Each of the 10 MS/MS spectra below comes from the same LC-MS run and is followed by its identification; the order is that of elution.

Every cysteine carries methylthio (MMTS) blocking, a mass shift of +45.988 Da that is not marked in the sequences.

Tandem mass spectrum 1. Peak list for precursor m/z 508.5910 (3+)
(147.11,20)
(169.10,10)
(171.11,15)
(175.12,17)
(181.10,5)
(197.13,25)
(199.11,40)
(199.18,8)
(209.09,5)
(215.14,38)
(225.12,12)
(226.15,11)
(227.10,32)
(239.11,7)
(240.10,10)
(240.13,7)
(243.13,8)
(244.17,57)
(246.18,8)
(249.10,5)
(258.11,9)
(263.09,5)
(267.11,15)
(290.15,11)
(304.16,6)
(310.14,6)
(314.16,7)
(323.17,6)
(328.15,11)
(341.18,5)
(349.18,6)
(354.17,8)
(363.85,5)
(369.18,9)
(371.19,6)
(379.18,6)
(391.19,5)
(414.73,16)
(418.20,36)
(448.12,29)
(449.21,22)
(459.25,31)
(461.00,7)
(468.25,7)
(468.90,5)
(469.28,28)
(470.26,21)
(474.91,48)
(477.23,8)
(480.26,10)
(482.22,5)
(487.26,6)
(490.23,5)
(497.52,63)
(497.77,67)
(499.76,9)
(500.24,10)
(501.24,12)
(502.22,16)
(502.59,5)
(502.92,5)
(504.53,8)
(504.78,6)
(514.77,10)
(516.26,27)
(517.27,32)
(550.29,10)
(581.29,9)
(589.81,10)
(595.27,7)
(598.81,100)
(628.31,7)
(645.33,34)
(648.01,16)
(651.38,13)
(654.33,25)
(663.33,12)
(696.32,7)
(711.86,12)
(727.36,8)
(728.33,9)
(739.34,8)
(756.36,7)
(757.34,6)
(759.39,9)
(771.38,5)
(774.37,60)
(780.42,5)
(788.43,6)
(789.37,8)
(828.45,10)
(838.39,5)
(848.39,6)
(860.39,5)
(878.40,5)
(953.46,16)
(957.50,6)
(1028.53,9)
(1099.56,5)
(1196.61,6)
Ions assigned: y1+ (147.11); y2+ (244.17); y4+ (470.26); y7+ (828.45); y7++ (414.73); y8+ (957.50); y9+ (1028.53); y9++ (514.77); y10+ (1099.56); y10++ (550.29); y11+ (1196.61); y11++ (598.81); y12++ (663.33); y13++ (711.86); y13+++ (474.91); b2+ (199.11); b3+ (328.15); b7+ (696.32); y2-H2O+ (226.15); y5-H2O+ (581.29); y11-H2O++ (589.81); y12-H2O++ (654.33); b2-H2O+ (181.10); b3-H2O+ (310.14); a2+ (171.11); parent-H2O+++ (502.59); PAA internal (240.13); EPAA internal (369.18); PEPAAE internal (595.27); parent-H2O+++ iso1 (502.92)
Peptide call: TPEPAAETKEPEPK (almost certain, 99%)
Theoretical neutral mass: 1522.7515 Da
Neutral mass: 1522.751 Da
Residues the ladder does not order: T8-E10, P11-E12

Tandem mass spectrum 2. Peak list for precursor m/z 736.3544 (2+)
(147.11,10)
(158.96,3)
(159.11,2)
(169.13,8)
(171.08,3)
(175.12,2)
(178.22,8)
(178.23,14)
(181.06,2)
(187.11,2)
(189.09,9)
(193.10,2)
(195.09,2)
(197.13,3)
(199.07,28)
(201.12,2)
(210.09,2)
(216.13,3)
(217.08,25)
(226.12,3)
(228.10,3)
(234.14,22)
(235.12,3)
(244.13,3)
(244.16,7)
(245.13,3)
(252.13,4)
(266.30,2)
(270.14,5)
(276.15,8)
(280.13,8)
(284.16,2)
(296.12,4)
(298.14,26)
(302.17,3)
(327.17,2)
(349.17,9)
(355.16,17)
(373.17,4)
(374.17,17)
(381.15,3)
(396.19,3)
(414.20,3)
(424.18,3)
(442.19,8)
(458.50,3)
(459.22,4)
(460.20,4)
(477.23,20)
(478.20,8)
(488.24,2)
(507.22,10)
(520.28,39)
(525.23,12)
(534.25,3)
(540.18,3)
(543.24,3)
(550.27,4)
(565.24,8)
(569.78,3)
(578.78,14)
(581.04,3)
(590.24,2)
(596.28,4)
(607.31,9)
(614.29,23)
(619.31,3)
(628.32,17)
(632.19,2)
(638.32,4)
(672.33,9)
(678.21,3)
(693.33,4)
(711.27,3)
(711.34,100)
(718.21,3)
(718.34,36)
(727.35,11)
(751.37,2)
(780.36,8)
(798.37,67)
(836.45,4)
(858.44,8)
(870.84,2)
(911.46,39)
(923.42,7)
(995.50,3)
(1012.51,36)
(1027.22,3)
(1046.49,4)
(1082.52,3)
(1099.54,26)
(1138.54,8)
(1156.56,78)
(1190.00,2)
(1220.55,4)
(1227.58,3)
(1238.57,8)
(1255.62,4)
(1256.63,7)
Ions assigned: y1+ (147.11); y2+ (234.14); y3+ (349.17); y4+ (477.23); y5+ (614.29); y6+ (711.34); y7+ (798.37); y8+ (911.46); y9+ (1012.51); y10+ (1099.54); y10++ (550.27); y11+ (1156.56); y11++ (578.78); y12+ (1255.62); y12++ (628.32); b2+ (217.08); b4+ (373.17); b5+ (460.20); b12+ (1238.57); y2-H2O+ (216.13); y4-H2O+ (459.22); y5-H2O+ (596.28); y6-H2O+ (693.33); y7-H2O+ (780.36); y10-NH3+ (1082.52); y11-H2O+ (1138.54); y11-H2O++ (569.78); y12-H2O++ (619.31); b2-H2O+ (199.07); b3-H2O+ (298.14); b4-H2O+ (355.16); b5-H2O+ (442.19); b6-H2O+ (543.24); b12-H2O+ (1220.55); a2+ (189.09); parent-H2O++ (727.35); SV-CO internal (159.11); SV internal (187.11); LS internal (201.12); SVG-H2O internal (226.12); PH internal (235.12); SVG internal (244.13); STL-H2O internal (284.16); STL internal (302.17); HQD internal (381.15); PHQD internal (478.20); PHQDS internal (565.24)
Peptide call: ESVGSTLSPHQDSK (almost certain, 99%)
Theoretical neutral mass: 1470.6951 Da
Neutral mass: 1470.694 Da
Residues the ladder does not order: E1-S2

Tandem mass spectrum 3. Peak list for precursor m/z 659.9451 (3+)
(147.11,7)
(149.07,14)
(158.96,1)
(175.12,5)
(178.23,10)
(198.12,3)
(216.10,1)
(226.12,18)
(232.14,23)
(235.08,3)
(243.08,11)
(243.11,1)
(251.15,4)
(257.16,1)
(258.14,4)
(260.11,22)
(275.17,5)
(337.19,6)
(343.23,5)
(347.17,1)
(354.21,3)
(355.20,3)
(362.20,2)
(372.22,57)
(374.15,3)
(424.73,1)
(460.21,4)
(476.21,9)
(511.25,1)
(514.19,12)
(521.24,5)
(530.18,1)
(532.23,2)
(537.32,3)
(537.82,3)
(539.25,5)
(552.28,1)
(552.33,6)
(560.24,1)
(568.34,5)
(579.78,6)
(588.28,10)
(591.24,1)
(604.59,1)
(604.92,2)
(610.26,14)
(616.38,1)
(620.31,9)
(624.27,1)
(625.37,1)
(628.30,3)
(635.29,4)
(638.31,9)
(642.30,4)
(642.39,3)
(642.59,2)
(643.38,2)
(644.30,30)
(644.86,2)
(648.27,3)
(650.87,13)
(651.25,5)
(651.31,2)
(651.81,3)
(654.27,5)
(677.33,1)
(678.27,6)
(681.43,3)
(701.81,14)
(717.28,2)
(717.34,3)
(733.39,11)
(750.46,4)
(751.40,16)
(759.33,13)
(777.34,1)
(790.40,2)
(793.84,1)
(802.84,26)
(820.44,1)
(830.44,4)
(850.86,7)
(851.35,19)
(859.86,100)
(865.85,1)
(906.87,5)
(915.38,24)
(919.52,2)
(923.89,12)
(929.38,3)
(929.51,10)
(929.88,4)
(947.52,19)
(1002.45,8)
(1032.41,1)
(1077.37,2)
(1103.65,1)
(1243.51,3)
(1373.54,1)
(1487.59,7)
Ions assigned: y1+ (175.12); y2+ (232.14); y3+ (347.17); y4+ (476.21); y5+ (591.24); y6+ (678.27); y7+ (777.34); y9+ (1002.45); y10++ (579.78); y11++ (644.30); y12++ (701.81); y13++ (759.33); y14++ (802.84); y15++ (859.86); y16++ (923.89); b2+ (260.11); b3+ (374.15); y11-H2O++ (635.29); y14-H2O++ (793.84); y15-H2O++ (850.86); y15-NH3++ (851.35); y16-NH3++ (915.38); b2-NH3+ (243.08); parent-NH3+++ (654.27); PQ-CO internal (198.12); PQ internal (226.12); QN internal (243.11)
Peptide call: MQNSDDERPQVSDEDGR (almost certain, 99%)
Theoretical neutral mass: 1976.8130 Da
Neutral mass: 1976.813 Da
Residues the ladder does not order: P9-Q10

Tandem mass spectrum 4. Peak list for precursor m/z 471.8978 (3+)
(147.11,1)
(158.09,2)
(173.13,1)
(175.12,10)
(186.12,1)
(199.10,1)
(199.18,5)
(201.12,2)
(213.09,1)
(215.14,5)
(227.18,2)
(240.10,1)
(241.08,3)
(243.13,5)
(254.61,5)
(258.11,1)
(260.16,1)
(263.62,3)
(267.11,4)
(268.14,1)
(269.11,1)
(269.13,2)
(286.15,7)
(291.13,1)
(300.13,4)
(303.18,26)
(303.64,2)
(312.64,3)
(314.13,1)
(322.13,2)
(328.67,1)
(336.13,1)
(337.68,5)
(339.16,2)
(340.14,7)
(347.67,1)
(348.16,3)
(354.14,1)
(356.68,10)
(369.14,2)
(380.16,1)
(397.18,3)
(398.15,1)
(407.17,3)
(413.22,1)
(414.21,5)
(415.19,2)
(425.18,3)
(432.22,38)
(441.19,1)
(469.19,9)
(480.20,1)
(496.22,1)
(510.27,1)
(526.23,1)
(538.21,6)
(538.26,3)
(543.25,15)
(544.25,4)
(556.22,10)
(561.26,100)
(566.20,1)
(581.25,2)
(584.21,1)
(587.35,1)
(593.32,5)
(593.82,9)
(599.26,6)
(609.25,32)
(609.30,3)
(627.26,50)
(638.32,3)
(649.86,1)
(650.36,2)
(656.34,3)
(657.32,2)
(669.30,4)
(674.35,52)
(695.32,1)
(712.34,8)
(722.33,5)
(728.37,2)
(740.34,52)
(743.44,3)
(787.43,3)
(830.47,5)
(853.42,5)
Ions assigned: y1+ (175.12); y2+ (303.18); y3+ (432.22); y4+ (561.26); y5+ (674.35); y5++ (337.68); y6+ (787.43); b3+ (340.14); b4+ (469.19); b5+ (556.22); b6+ (627.26); b6++ (314.13); b7+ (740.34); b8+ (853.42); y1-NH3+ (158.09); y2-NH3+ (286.15); y3-H2O+ (414.21); y3-NH3+ (415.19); y4-H2O+ (543.25); y5-H2O+ (656.34); y5-NH3+ (657.32); y5-H2O++ (328.67); b3-H2O+ (322.13); b5-H2O+ (538.21); b6-H2O+ (609.25); b7-H2O+ (722.33); a4+ (441.19); a6+ (599.26); a7+ (712.34); LL-CO internal (199.18); LE-CO internal (215.14); LL internal (227.18); EQ-H2O internal (240.10); LE internal (243.13); EQ internal (258.11); HE internal (267.11); MH internal (269.11); HES-H2O internal (336.13); HES internal (354.14); MHE internal (398.15); HESA internal (425.18)
Peptide call: AMHESALLEEQR (almost certain, 99%)
Theoretical neutral mass: 1412.6718 Da
Neutral mass: 1412.672 Da
Residues the ladder does not order: A1-H3

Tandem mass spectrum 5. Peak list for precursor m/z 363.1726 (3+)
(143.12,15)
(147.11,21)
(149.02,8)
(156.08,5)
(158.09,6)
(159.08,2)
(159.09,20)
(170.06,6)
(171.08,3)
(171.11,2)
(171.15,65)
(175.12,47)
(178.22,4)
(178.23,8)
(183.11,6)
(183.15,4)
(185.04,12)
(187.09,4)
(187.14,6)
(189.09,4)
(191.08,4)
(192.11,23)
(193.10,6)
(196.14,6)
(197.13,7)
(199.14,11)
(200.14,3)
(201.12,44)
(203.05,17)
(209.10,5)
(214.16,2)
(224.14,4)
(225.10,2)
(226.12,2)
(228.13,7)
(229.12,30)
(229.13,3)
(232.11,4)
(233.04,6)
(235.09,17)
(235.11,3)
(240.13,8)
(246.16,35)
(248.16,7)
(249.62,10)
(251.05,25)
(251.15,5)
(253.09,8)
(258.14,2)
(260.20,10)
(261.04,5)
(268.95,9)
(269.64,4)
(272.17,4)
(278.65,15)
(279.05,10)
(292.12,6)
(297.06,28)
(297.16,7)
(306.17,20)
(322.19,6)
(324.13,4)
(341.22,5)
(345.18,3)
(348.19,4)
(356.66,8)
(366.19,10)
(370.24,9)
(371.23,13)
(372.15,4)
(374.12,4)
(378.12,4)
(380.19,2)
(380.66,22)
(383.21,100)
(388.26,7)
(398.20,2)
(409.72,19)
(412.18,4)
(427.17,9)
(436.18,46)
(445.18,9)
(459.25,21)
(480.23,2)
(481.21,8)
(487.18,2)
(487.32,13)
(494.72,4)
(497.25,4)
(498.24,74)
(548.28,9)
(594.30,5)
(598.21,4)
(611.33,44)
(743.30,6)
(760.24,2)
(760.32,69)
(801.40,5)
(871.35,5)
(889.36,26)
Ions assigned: y1+ (175.12); y2+ (246.16); y3+ (383.21); y3++ (192.11); y4+ (498.24); y4++ (249.62); y5+ (611.33); y5++ (306.17); y6+ (760.32); y6++ (380.66); y7+ (889.36); y7++ (445.18); y8++ (494.72); b2+ (199.14); y1-NH3+ (158.09); y2-NH3+ (229.13); y3-NH3+ (366.19); y4-H2O+ (480.23); y4-NH3+ (481.21); y5-NH3+ (594.30); y5-H2O++ (297.16); y6-NH3+ (743.30); y6-NH3++ (372.15); y7-H2O+ (871.35); y7-H2O++ (436.18); a2+ (171.15); VE-CO internal (201.12); HA internal (209.10); DH-CO internal (225.10); VE internal (229.12); EC-CO internal (251.05); DH internal (253.09); EC-H2O internal (261.04); EC internal (279.05); DHA internal (324.13); VEC internal (378.12)
Peptide call: VVECLDHAR (almost certain, 99%)
Theoretical neutral mass: 1086.4950 Da
Neutral mass: 1086.496 Da
Residues the ladder does not order: none

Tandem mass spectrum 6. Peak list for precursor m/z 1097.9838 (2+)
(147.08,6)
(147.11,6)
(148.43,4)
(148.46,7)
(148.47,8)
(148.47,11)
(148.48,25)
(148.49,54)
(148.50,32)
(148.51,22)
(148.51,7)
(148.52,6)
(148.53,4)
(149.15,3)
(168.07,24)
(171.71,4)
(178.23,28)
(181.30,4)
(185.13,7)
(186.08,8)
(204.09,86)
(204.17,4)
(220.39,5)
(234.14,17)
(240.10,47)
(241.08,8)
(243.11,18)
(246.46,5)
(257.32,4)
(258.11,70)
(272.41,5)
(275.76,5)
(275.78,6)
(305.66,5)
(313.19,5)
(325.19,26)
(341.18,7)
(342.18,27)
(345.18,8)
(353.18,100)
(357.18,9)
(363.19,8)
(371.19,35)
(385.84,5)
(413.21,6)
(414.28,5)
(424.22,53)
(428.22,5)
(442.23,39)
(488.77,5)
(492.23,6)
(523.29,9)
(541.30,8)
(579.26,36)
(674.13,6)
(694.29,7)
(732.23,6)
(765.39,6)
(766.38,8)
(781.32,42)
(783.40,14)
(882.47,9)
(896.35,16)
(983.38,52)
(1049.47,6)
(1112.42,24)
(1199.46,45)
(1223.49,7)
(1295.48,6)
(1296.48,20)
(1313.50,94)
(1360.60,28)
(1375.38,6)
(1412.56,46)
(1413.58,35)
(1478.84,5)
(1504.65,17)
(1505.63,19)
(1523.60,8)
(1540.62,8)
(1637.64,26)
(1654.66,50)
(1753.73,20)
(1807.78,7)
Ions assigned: y1+ (147.11); y2+ (234.14); y3+ (363.19); y4+ (492.23); y5+ (579.26); y6+ (694.29); y7+ (781.32); y8+ (896.35); y9+ (983.38); y10+ (1112.42); y11+ (1199.46); y12+ (1313.50); y13+ (1412.56); y14+ (1540.62); y15+ (1654.66); y16+ (1753.73); b2+ (258.11); b3+ (371.19); b4+ (442.23); b5+ (541.30); b7+ (783.40); b8+ (882.47); y3-H2O+ (345.18); y12-H2O+ (1295.48); y12-NH3+ (1296.48); y14-NH3+ (1523.60); y15-NH3+ (1637.64); b2-H2O+ (240.10); b2-NH3+ (241.08); b3-H2O+ (353.18); b4-H2O+ (424.22); b5-H2O+ (523.29); b7-H2O+ (765.39); b7-NH3+ (766.38); LA internal (185.13); NQ internal (243.11); QLA internal (313.19); VNQ internal (342.18); AVNQ internal (413.21)
Peptide call: EQLAVNQVNSESDSDSEESK (almost certain, 99%)
Theoretical neutral mass: 2193.9509 Da
Neutral mass: 2193.953 Da
Residues the ladder does not order: E1-Q2

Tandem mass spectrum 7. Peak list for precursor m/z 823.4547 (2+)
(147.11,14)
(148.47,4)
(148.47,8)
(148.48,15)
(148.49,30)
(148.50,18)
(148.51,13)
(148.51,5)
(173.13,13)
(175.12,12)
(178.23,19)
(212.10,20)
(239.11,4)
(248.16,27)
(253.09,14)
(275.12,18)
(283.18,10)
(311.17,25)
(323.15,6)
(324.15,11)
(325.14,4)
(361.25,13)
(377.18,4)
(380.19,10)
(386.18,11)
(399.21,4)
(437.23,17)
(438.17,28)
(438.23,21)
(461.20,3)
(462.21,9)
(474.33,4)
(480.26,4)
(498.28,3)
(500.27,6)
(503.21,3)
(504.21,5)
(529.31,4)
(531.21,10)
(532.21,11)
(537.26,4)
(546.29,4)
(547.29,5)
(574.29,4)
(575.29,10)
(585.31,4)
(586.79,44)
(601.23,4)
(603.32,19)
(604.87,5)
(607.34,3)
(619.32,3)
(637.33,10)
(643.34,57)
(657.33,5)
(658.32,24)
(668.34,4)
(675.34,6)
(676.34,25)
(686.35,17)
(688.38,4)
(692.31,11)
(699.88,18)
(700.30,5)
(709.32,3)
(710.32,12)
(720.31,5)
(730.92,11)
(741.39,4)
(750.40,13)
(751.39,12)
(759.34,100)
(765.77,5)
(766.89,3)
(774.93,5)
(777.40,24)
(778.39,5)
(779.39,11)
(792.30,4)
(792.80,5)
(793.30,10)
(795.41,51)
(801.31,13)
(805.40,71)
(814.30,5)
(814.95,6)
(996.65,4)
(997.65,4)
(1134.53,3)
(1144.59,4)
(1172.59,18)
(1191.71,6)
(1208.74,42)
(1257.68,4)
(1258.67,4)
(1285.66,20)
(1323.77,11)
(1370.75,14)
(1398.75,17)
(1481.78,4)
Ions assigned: y1+ (147.11); y2+ (248.16); y3+ (361.25); y4+ (474.33); y9+ (996.65); y11+ (1208.74); y11++ (604.87); y12+ (1323.77); y13++ (730.92); b3+ (323.15); b4+ (438.17); b10++ (537.26); b11+ (1172.59); b11++ (586.79); b12+ (1285.66); b12++ (643.34); b13+ (1398.75); b13++ (699.88); b14++ (750.40); y11-NH3+ (1191.71); b14-H2O+ (1481.78); b14-H2O++ (741.39); a11+ (1144.59); a12+ (1257.68); a13+ (1370.75); parent-NH3++ (814.95); y9+ iso1 (997.65); a12+ iso1 (1258.67)
Peptide call: GQHDPDRPIGVLLTK (almost certain, 99%)
Theoretical neutral mass: 1644.8948 Da
Neutral mass: 1644.895 Da
Residues the ladder does not order: G1-Q2, P5-D6, R7-G10

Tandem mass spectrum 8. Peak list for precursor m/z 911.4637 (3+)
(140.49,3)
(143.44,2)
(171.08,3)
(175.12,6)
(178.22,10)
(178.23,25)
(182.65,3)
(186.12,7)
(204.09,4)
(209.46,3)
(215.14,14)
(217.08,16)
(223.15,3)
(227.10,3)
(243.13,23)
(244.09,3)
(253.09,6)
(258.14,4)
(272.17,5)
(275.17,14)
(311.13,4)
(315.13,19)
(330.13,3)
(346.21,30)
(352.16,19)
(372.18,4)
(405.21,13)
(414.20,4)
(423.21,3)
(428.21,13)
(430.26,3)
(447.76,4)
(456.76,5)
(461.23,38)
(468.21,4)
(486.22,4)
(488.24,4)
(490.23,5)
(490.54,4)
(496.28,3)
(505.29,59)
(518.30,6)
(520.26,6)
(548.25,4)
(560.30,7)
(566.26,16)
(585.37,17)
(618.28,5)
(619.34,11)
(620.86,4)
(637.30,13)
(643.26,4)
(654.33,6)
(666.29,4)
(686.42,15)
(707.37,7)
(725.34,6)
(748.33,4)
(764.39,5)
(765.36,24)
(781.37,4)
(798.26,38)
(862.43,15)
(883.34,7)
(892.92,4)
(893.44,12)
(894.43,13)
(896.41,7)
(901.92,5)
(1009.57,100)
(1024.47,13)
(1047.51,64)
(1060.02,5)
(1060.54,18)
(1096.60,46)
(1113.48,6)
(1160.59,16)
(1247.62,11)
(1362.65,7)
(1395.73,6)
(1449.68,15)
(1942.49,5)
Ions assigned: y1+ (175.12); y5+ (585.37); y6+ (686.42); y8++ (456.76); y9+ (1009.57); y9++ (505.29); y10+ (1096.60); y13+ (1395.73); y21++ (1060.54); b2+ (244.09); b3+ (315.13); b4+ (428.21); y3-H2O++ (186.12); y8-H2O++ (447.76); y9-H2O++ (496.28); b5-NH3+ (468.21)
Peptide call: QDAIGKPPPSSTSAGNQSPPETPVLTR (highly likely, 90%)
Theoretical neutral mass: 2731.3777 Da
Neutral mass: 2731.369 Da
Residues the ladder does not order: Q1-D2, G5-K6, P7-A14, G15-Q17, P20-E21, P23-T26

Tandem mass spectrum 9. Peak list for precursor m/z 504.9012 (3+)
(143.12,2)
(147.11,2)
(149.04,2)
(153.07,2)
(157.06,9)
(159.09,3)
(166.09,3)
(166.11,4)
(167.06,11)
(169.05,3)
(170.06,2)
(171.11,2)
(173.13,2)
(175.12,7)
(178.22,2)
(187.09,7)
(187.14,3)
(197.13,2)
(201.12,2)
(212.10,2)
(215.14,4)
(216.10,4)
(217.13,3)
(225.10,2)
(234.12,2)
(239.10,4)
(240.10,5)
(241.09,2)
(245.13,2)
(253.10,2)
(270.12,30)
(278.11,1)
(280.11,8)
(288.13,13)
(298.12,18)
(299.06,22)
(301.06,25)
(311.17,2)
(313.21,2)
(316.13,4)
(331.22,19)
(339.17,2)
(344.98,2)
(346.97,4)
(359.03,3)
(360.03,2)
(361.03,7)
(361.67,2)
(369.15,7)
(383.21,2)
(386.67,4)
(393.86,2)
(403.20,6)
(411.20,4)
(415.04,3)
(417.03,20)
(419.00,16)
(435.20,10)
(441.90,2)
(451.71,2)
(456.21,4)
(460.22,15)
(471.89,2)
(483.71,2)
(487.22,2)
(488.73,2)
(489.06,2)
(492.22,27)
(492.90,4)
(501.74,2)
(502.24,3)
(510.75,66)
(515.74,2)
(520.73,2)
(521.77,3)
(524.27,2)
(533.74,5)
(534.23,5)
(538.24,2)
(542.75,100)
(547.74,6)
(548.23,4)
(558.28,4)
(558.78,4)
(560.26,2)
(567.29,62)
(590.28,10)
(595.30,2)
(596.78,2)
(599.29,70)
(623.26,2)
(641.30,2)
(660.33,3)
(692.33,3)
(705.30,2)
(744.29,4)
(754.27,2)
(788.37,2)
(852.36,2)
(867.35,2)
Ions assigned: y1+ (175.12); y2+ (331.22); y2++ (166.11); y5++ (361.67); y6++ (435.20); y7++ (492.22); y8++ (542.75); y9++ (599.29); y10++ (692.33); b2+ (316.13); y2-H2O+ (313.21); y5-NH3+ (705.30); y6-NH3+ (852.36); y6-CH4SO++ (403.20); y7-CH4SO++ (460.22); y7-NH3++ (483.71); y8-CH4SO++ (510.75); y8-H2O++ (533.74); y8-NH3++ (534.23); y9-CH4SO++ (567.29); y9-H2O++ (590.28); y10-CH4SO++ (660.33); b2-H2O+ (298.12); b3-H2O+ (411.20); a2+ (288.13); imm(W) (159.09)
Peptide call: EWLTNFM[Oxidation]EDRR (almost certain, 99%)
Theoretical neutral mass: 1511.6827 Da
Neutral mass: 1511.682 Da
Residues the ladder does not order: M7-D9

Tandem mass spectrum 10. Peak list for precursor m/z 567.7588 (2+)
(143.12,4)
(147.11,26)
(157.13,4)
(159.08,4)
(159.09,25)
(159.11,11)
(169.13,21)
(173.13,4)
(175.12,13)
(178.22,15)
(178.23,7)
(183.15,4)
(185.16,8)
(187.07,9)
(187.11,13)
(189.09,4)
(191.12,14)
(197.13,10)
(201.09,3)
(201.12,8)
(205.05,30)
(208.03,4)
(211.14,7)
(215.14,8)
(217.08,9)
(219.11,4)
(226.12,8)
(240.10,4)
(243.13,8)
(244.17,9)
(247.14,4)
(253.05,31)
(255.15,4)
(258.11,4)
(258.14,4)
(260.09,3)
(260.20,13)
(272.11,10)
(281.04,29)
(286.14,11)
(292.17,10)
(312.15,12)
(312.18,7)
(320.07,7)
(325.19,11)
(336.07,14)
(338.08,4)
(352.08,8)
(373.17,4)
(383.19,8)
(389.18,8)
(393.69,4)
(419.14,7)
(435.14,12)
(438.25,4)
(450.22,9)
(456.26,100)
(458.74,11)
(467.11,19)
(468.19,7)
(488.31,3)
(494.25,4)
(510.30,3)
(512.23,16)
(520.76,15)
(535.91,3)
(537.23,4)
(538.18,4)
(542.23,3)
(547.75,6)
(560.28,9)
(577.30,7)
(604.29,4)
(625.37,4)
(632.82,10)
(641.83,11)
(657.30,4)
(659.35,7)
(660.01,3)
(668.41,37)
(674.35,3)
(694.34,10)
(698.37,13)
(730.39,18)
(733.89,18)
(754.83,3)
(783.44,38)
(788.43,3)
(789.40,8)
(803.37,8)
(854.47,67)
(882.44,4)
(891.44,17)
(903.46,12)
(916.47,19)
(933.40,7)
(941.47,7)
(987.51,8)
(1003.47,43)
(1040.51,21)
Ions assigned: y1+ (175.12); y4+ (456.26); y6+ (668.41); y7+ (783.44); y8+ (854.47); y9+ (1003.47); b2+ (281.04); b3+ (352.08); b4+ (467.11); y2-NH3+ (255.15); y4-H2O+ (438.25); a2+ (253.05); ADV internal (286.14); CAD internal (336.07); CADV internal (435.14)
Peptide call: MCADVLPSPR (almost certain, 99%)
Theoretical neutral mass: 1133.5032 Da
Neutral mass: 1133.503 Da
Residues the ladder does not order: V5-L6, P7-P9

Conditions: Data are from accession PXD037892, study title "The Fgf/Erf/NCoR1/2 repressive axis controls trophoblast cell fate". The sample was prepared from Mus musculus. Sample conditions: strain: TSGFP trophoblast stem cell line; material: trophoblast stem cells; genotype: Tbl1x-3xFlag overexpression; treatment: PD0325901; dose: 3 µM; extract: anti-FLAG co-immunoprecipitation of nuclear extract, on-bead digest; method: Orbitrap Fusion Lumos. Cleavage enzyme: trypsin. Fragmentation by HCD.